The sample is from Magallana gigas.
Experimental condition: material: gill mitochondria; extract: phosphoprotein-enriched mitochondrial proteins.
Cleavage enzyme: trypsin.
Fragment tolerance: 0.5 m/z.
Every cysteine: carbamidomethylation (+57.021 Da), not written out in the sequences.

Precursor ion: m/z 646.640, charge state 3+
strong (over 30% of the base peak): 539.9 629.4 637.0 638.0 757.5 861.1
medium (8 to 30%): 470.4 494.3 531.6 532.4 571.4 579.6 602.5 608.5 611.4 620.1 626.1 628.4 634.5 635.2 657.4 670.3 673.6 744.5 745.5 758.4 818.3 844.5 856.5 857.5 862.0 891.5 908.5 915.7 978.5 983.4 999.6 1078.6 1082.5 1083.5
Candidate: DSTSSDKDFVVSVTHDAK
Confidence: 0.99
Runners-up: none
Share of listed intensity explained: 36%
Neutral mass: 1936.898 Da
Residues whose order the peaks leave open: D1-D6, K7-F9, H15-D16, A17-K18
Labelled peaks:
470.4  y4
571.4  y5
670.3  y6
673.6  y12^2
757.5  y7
758.4  y7+i
818.3  y15^2 or b8-H2O
856.5  y8
857.5  y8+i
861.1  b16^2
983.4  b9
1082.5  b10
1083.5  b10+i